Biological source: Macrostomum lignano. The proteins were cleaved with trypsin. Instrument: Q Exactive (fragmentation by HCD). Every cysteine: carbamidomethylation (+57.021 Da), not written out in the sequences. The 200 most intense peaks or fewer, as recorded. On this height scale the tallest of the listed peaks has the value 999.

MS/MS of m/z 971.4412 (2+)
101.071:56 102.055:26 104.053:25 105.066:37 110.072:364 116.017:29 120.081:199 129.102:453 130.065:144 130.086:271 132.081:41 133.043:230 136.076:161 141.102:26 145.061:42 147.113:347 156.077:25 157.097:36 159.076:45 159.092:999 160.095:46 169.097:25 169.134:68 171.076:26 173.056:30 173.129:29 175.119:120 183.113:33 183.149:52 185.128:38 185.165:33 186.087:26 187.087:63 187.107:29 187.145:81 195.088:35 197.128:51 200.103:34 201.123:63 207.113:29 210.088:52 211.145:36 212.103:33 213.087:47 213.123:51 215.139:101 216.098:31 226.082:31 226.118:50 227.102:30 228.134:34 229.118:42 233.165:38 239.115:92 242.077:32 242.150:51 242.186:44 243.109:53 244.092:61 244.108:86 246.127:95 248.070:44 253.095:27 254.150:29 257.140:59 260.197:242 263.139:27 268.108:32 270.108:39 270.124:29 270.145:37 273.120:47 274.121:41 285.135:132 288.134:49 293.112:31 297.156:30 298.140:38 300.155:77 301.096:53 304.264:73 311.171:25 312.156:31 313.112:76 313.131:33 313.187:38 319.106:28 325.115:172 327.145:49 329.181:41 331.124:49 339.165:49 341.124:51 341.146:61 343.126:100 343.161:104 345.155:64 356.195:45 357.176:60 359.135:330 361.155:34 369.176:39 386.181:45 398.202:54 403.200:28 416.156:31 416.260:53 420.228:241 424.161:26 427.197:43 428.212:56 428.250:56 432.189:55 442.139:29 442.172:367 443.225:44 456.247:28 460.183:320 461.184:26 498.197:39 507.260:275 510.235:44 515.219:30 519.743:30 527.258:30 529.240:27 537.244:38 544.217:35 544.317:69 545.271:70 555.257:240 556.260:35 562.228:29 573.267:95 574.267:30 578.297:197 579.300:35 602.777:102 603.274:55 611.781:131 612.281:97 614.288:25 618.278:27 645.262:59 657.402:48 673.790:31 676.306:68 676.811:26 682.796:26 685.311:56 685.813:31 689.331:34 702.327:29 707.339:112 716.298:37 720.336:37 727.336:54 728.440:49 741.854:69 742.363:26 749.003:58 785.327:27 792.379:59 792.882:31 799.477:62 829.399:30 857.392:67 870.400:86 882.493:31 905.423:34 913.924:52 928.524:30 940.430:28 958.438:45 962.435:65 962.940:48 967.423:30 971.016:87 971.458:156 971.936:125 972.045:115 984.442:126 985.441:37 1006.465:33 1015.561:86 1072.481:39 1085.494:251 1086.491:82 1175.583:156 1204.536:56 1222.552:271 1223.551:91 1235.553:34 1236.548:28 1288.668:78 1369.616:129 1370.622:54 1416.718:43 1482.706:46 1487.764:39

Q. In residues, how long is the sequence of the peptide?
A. The peptide is 16 residues long.

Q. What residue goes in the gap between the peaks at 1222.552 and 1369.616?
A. The difference is 147.064, which corresponds to phenylalanine (F), residue mass 147.068.

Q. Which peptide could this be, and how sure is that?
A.
#1 DGWTLFHTNYEASCLK (near certain)

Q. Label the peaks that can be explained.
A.
ion	m/z
imm(W)	159.092
y1-H2O	129.102
b4-H2O	442.172
imm(H)	110.072
y1	147.113
b3	359.135
b4	460.183
y4	507.260
y10	1222.552
y1-NH3	130.086
y9	1085.494
y2	260.197
y3	420.228
b5-H2O	555.257
imm(C(cam))	133.043
imm(F)	120.081
y5	578.297
imm(Y)	136.076
int FH	285.135
y10^2	611.781
y11	1369.616
y8	984.442
y6	707.339
y10-H2O^2	602.777
int TL	215.139
y10^2 isotope	612.281
int CL-CO	246.127
b5	573.267
int HT	239.115
y10 isotope	1223.551
int GW	244.108
y7	870.400
y9 isotope	1086.491
int TL-CO	187.145
a5	545.271
y12^2	741.854
y11-H2O^2	676.306
b7	857.392
precursor-H2O^2	962.435
int GWT	345.155
y13^2	792.379
int FH-CO	257.140
y10-H2O	1204.536
y11^2	685.311
y10-H2O^2 isotope	603.274
a4	432.189
y11 isotope	1370.622
int ASC-H2O	301.096
y15^2	913.924
b3-H2O	341.124
int TL-H2O	197.128
int GWT-H2O	327.145
int WT	288.134
precursor-H2O^2 isotope	962.940
imm(W) isotope	160.095
y12	1482.706
int FHT	386.181
int AS	159.076
b8	958.438
y2-H2O	242.186
int SC	248.070
a2	145.061
int CL	274.121
b9	1072.481
y8 isotope	985.441
b6	720.336
b5-H2O isotope	556.260
y5 isotope	579.300
b10	1235.553
int SCL	361.155
y15-NH3^2	905.423
y6-H2O	689.331
b11-H2O^2	673.790
y11^2 isotope	685.813
int YE	293.112
int TN	216.098
y13^2 isotope	792.882
b5 isotope	574.267
b2	173.056
y8-NH3	967.423
a7	829.399
b6-H2O	702.327
int WT-H2O	270.124
b8-H2O	940.430
int ASC	319.106
b10 isotope	1236.548
y3-NH3	403.200
b10^2	618.278
y11-H2O^2 isotope	676.811
y12^2 isotope	742.363
b11^2	682.796
b4 isotope	461.184
imm(E)	102.055

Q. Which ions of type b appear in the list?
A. b2, b3, b4, b5, b6, b7, b8, b9, b10 and b11.

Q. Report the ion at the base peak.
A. The ion at m/z 159.092 is imm(W), corresponding to the immonium ion of tryptophan.

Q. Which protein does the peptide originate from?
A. Ig-like domain-containing protein (A0A1I8I158), residues 31 to 46.